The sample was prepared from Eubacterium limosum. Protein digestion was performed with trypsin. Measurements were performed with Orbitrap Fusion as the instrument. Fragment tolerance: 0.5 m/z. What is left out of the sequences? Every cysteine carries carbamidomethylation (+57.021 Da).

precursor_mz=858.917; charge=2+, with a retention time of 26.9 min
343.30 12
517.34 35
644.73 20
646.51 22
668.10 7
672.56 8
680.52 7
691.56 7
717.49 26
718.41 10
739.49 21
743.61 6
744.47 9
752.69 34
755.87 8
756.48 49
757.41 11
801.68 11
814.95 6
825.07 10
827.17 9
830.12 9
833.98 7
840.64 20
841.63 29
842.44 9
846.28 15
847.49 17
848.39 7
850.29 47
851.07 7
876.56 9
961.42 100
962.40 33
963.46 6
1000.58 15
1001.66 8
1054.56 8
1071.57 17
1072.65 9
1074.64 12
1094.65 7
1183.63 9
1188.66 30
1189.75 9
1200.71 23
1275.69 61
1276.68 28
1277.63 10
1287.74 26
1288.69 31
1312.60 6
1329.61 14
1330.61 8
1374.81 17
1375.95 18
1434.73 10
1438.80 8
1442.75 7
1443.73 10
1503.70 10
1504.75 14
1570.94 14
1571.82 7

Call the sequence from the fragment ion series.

The neutral mass is 1715.819 Da for the 2+ precursor at m/z 858.917.

y series, reading in from the C-terminus, initial value water plus a proton (19.018):
y 517.34: +498.32 = a stretch of undetermined residues
y 646.51: +129.17 = E
y 717.49: +70.98 = A
y 961.42: +243.93 = a mass that would fit D + E, or F + P, or L/I + M, or M(+15.99) + P
y 1074.64: +113.22 = L/I
y 1188.66: +114.02 = N
y 1275.69: +87.03 = S
y 1374.81: +99.12 = V
y 1503.70: +128.89 = E
Last y ion to MH+: 213.13 = a mass that would fit G + R, or N + V

The b series goes from the N-terminus, and its starting value is a proton (1.007):
b 343.30: +342.29 = a mass that would fit R + W
b 756.48: +413.18 = a stretch of undetermined residues
b 1000.58: +244.10 = a mass that would fit D + E, or F + P, or L/I + M, or M(+15.99) + P
b 1071.57: +70.99 = A
b 1200.71: +129.14 = E
b 1329.61: +128.90 = E
b 1442.75: +113.14 = L/I
b 1570.94: +128.19 = K/Q
Subtract the last b ion from the whole peptide (MH+, less water): 127.88 = K/Q

Reading, N- to C-terminus: {213.13}EVSNL{244.10}AEEL(K/Q)(K/Q) (unresolved stretches are given as masses). Read L as L or I.

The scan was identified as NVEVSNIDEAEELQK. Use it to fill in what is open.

NV accounts for the 213.13 gap (calc. 213.111).
DE accounts for the 244.10 gap (calc. 244.070).
The peptide's calculated mass is 1715.821 Da.

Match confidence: confident
Annotation:
- 343.30: b(3)
- 517.34: y(4)
- 646.51: y(5)
- 717.49: y(6)
- 718.41: y(6) M+1
- 739.49: b(7)-NH3
- 743.61: y(13)-H2O++
- 752.69: y(13)++
- 756.48: b(7)
- 757.41: b(7) M+1
- 850.29: prec-H2O++
- 961.42: y(8)
- 962.40: y(8) M+1
- 1000.58: b(9)
- 1001.66: b(9) M+1
- 1054.56: b(10)-NH3
- 1071.57: b(10)
- 1072.65: b(10) M+1
- 1074.64: y(9)
- 1183.63: b(11)-NH3
- 1188.66: y(10)
- 1189.75: y(10) M+1
- 1200.71: b(11)
- 1275.69: y(11)
- 1276.68: y(11) M+1
- 1312.60: b(12)-NH3
- 1329.61: b(12)
- 1330.61: b(12) M+1
- 1374.81: y(12)
- 1375.95: y(12) M+1
- 1442.75: b(13)
- 1503.70: y(13)
- 1570.94: b(14)
- 1571.82: b(14) M+1